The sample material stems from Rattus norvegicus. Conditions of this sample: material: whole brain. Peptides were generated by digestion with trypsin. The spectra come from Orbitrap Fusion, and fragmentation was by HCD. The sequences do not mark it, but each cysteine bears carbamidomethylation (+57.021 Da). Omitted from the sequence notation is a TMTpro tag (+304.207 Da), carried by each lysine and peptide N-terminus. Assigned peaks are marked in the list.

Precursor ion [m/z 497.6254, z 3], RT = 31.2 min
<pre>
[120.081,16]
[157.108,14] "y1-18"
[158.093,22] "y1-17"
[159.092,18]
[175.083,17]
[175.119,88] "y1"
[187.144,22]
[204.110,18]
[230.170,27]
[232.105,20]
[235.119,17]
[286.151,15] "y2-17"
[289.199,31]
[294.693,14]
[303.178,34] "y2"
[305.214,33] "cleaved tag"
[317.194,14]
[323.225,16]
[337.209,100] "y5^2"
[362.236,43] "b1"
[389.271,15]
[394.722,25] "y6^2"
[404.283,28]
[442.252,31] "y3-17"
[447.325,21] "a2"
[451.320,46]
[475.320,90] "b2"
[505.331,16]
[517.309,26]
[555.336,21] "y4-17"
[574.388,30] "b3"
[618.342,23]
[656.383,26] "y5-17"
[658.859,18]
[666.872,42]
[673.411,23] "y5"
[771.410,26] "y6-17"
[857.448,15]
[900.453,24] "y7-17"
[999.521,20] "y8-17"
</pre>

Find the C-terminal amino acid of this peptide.
Arginine, symbol R.

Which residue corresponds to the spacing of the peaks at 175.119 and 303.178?
The peaks are 128.059 apart, matching glutamine (Q) with residue mass 128.059.

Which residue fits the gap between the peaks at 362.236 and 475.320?
Measured gap 113.084 versus residue mass 113.084: a match to leucine or isoleucine (L/I).

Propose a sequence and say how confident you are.
GLVEDTLRQR [very high, 99%]

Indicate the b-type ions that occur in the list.
b1, b2 and b3.